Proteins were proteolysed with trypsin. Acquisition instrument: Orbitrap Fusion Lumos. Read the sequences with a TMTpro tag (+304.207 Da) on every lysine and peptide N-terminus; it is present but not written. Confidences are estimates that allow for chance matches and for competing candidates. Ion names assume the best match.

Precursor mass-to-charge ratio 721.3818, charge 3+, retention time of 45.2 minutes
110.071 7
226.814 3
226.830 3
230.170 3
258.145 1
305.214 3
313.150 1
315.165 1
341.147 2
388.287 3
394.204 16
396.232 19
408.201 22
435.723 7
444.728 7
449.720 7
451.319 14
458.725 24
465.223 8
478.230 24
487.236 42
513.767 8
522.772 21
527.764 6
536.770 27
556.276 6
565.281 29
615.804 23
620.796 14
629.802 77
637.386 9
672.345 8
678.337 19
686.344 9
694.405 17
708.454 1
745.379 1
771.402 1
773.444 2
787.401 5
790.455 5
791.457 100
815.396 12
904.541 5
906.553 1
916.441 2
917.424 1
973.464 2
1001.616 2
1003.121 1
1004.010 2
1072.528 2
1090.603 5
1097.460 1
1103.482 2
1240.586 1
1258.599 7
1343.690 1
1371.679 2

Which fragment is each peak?
451.319 = y1 | 637.386 = y3 | 694.405 = y4 | 791.457 = y5 | 396.232 = y5(2+) | 904.541 = y6 | 1090.603 = y8 | 678.337 = b4 | 815.396 = b5 | 408.201 = b5(2+) | 916.441 = b6 | 458.725 = b6(2+) | 973.464 = b7 | 487.236 = b7(2+) | 1072.528 = b8 | 536.770 = b8(2+) | 565.281 = b9(2+) | 1258.599 = b10 | 629.802 = b10(2+) | 1371.679 = b11 | 686.344 = b11(2+) | 773.444 = y5-H2O | 449.720 = b6-H2O(2+) | 478.230 = b7-H2O(2+) | 527.764 = b8-H2O(2+) | 556.276 = b9-H2O(2+) | 1240.586 = b10-H2O | 620.796 = b10-H2O(2+) | 787.401 = a5 | 1343.690 = a11 | 258.145 = int. TGV | 315.165 = int. TGVG | 341.147 = int. PGGE | 110.071 = H immonium | 305.214 = cleaved tag

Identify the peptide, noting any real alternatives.
DNSGHTGVGEIPGGEK, 0.99

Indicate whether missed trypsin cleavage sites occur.
No site was missed.

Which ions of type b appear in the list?
b4, b5, b6, b7, b8, b9, b10 and b11.

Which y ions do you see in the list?
y1, y3, y4, y5, y6 and y8.

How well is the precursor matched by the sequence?
Error in ppm: -1.1 (calculated m/z 721.3826).